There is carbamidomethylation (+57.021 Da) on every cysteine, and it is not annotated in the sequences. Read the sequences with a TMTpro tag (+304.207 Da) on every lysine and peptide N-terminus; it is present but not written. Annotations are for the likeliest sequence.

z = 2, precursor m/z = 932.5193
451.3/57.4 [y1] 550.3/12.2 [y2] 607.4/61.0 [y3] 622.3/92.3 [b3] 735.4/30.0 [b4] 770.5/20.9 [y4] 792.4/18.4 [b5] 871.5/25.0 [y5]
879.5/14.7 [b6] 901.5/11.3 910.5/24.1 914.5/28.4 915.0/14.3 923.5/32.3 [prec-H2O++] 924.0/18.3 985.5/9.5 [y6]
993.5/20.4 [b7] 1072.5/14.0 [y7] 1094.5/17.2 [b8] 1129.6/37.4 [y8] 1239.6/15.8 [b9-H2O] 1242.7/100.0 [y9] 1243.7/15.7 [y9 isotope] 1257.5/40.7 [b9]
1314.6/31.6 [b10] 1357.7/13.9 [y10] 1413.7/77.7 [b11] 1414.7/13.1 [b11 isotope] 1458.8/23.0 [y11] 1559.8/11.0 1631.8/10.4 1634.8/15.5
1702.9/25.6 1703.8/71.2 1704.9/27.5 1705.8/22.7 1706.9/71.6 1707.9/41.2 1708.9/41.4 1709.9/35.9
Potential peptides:
  TTDLGSNTYGVK, probability 0.99
Modified residues: only the fixed ones; Formula: C69[13C]14H136N16[15N]4O27; Theoretical neutral mass: 1863.0235 Da; Precursor mass error: +0.3 ppm; Protein match: Protein YobA (KY5_3983, A0A291QBC0); Taxon: Streptomyces formicae; Measured neutral mass: 1863.024 Da

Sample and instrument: Sample organism: Streptomyces formicae. Conditions of this sample: material: whole-cell biomass; medium: SFM agar; time: 5 days growth. The protease here was trypsin. The peptide ions were fragmented by CID; the mass spectrometer was Orbitrap Eclipse. Fragment m/z values are accurate only to about 0.5.